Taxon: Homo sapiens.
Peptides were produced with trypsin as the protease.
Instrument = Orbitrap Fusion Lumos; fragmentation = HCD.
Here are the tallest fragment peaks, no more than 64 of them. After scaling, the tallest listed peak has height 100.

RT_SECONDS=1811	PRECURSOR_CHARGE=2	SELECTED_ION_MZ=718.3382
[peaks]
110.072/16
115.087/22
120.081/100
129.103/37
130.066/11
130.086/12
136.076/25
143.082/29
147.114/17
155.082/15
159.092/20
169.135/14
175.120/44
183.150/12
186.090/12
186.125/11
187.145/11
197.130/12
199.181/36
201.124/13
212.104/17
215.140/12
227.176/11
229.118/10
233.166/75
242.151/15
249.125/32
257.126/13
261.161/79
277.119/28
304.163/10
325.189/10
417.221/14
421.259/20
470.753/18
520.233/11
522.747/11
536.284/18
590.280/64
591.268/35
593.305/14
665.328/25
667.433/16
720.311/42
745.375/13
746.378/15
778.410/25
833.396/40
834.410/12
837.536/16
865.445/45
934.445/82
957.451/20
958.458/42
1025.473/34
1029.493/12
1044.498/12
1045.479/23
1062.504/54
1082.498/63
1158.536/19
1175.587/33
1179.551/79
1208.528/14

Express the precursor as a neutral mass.
1434.662 Da, where the mass equals 2 times (m/z − 1.00728).

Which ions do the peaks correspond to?
175.120 y1 +R
421.259 y3 +FV
536.284 y4 +D
665.328 y5 +E
778.410 y6 +L
865.445 y7 +S
1025.473 y8 +C[Carbamidomethyl]
1082.498 y9 +G
1179.551 y10 +P
590.280 y10(2+)
143.082 b2 +AA
257.126 b3 +N
115.087 a2
120.081 F immonium

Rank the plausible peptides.
AANPGC[Carbamidomethyl]SLEDFVR, probability 99%

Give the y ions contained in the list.
y1, y3, y4, y5, y6, y7, y8, y9 and y10.

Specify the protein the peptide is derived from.
Rab3 GTPase-activating protein catalytic subunit (RAB3GAP1, Q15042), residues 688 to 700.